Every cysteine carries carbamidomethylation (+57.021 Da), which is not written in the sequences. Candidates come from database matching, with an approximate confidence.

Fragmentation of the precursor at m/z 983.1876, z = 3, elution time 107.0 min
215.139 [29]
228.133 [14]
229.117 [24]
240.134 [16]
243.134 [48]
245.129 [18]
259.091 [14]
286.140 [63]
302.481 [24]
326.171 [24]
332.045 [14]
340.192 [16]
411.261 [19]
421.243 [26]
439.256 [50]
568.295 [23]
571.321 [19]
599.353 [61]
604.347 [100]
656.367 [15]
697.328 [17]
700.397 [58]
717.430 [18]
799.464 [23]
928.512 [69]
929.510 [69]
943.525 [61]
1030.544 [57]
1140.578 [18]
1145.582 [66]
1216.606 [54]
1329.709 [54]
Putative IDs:
1) VADKIEAGM[Oxidation]VYVNLVLADSPELPFGGVK - 90%
Mods: oxidation on M9; Molecular formula: C134H215N31O41S; Share of listed intensity explained: 46%; Bonds covered: 7 of 27; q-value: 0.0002; Observed mass: 2946.541 Da; Order not fixed by the main ion series: V1-D3, K4-E6, A7-V15, L16-A17, D18-S19, P20-E21, P23-K28
Peak labels: 215.139 (IE-CO internal) | 228.133 (NL internal) | 243.134 (IE internal) | 245.129 (PF internal) | 286.140 (b3) | 604.347 (y6) | 656.367 (b6) | 700.397 (y7-NH3) | 717.430 (y7) | 943.525 (y9) | 1145.582 (y11) | 1329.709 (y13)

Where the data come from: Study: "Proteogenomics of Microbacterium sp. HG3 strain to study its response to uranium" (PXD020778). This sample is of Microbacterium sp. origin. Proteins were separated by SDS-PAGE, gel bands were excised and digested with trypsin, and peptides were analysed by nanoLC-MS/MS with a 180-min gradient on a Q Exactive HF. The sample: strain: HG3. Protease: trypsin. Which instrument? Q Exactive HF.